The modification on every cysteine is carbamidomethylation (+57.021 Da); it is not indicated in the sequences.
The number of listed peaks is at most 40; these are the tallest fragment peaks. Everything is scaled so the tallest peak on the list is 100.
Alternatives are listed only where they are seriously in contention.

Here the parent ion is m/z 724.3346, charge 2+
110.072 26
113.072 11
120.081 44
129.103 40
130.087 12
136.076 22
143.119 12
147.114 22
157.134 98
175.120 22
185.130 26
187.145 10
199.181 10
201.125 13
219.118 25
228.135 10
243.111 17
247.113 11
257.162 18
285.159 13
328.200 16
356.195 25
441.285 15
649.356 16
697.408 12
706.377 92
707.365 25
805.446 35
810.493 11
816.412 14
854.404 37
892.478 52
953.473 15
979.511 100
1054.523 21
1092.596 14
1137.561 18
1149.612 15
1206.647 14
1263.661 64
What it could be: {"M[+15.9949]VM[+15.9949]TVFACLMGR": "90%"}
PTMs: oxidation on M1 and oxidation on M3
Calculated mass: 1446.6492 Da
Error: +3.8 ppm
Share of listed intensity explained: 18%
Protein: Plastin-3 (PLS3, P13797)
Organism: Homo sapiens
Residues the ladder does not order: M1-V2, F6-G11
Annotation: 175.120: y1 | 854.404: y7 | 953.473: y8 | 1054.523: y9 | 247.113: b2 | 1137.561: y10-CH4SO | 219.118: a2 | 120.081: F immonium

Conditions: The material is from Homo sapiens. Conditions of this sample: material: integrin adhesion complexes from keratinocytes; time: 72 h culture; extract: DTBP-crosslinked integrin adhesion complex isolation, in-gel trypsin digestion. Peptides were produced with trypsin as the protease. Instrument = Q Exactive HF.